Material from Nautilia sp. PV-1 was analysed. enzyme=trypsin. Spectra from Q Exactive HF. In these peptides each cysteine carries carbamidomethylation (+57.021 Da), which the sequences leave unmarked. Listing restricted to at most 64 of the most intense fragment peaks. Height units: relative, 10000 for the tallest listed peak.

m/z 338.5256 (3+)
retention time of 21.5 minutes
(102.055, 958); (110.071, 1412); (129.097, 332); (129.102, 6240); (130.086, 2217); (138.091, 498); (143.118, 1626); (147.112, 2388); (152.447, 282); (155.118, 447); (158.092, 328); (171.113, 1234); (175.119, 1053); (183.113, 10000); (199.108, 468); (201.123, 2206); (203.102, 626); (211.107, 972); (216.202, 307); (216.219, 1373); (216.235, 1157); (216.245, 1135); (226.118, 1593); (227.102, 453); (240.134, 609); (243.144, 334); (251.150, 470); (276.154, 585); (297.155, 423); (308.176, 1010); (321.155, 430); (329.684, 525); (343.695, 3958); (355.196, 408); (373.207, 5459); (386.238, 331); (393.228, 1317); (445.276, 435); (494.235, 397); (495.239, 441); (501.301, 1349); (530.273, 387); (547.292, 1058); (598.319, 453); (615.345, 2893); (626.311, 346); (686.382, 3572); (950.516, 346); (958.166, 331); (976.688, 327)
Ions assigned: 147.11 [y1 +K]; 276.15 [y2 +E]; 373.21 [y3 +P]; 501.30 [y4 +K]; 615.35 [y5 +N]; 308.18 [y5++]; 686.38 [y6 +A]; 343.70 [y6++]; 393.23 [y7++ +V]; 129.10 [y1-H2O]; 130.09 [y1-NH3]; 355.20 [y3-H2O]; 598.32 [y5-NH3]; 211.11 [b2-H2O]; 102.06 [a1]; 201.12 [a2]; 143.12 [VA-CO internal]; 171.11 [VA internal]; 199.11 [PE-CO internal]; 227.10 [PE internal]; 243.14 [NK internal]
Top hit: EVVANKPEK [0.99]
Error: -0.3 ppm; Explained intensity: 59%; Cleavages seen: 7 of 8; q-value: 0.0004; Protein match: GTP 3',8-cyclase (moaA, B9L851); Position in protein: 292-300; Measured neutral mass: 1012.555 Da; Residues whose order the peaks leave open: E1-V2